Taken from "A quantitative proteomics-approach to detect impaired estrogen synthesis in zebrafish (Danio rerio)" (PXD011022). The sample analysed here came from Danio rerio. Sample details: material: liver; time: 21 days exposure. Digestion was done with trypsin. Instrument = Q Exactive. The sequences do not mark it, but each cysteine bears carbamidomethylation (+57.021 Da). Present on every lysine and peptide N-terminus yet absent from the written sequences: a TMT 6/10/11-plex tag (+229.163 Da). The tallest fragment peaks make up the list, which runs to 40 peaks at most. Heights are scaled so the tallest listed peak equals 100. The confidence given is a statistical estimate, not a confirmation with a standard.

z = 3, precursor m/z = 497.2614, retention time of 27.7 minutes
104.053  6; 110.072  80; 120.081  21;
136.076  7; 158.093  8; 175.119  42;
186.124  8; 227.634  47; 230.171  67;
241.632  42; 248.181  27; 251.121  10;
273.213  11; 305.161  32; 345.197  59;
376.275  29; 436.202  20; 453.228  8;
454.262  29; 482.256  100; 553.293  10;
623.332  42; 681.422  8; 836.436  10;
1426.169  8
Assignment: DHATNVGIMFR
Reliability: 99%
Modifications: only the fixed ones; Precursor mass error: -5.8 ppm; Share of listed intensity explained: 77%; Backbone bonds with an ion: 6 of 10; Protein's organism: Danio rerio; Neutral mass: 1488.762 Da
Marked peaks: imm(M) = 104.053, imm(H) = 110.072, imm(F) = 120.081, y1-NH3 = 158.093, y1 = 175.119, cleaved tag = 230.171, b2++ = 241.632, y2-NH3 = 305.161, b1 = 345.197, y3-NH3 = 436.202, y3 = 453.228, a2 = 454.262, b2 = 482.256, b3 = 553.293, y5 = 623.332